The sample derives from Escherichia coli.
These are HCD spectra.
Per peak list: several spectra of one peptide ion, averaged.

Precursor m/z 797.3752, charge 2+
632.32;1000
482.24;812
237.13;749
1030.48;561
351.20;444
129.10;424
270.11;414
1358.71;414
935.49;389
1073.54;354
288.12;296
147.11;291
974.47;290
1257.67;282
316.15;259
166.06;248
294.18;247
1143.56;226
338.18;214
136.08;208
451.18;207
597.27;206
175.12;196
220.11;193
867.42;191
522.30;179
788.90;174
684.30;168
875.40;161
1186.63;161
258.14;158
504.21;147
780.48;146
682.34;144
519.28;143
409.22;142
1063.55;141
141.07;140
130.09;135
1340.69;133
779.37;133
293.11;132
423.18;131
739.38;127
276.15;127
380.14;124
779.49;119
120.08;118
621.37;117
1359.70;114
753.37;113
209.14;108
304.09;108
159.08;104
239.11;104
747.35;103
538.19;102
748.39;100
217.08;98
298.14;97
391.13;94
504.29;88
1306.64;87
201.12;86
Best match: ASEYIYNAYKDEK - almost certain, 99%
Mods: none | Calculated monoisotopic mass: 1592.7359 Da | Intensity explained: 30% | Taxon: Escherichia coli | Residues whose order the peaks leave open: A1-S2, K10-D11
Fragment annotation: 147.11: y1, 276.15: y2, 519.28: y4, 682.34: y5, 753.37: y6, 867.42: y7, 1030.48: y8, 1143.56: y9, 1306.64: y10, 159.08: b2, 288.12: b3, 451.18: b4, 129.10: y1-H2O, 130.09: y1-NH3, 258.14: y2-H2O, 141.07: b2-H2O, 270.11: b3-H2O, 423.18: a4, 380.14: internal SEY, 136.08: imm Y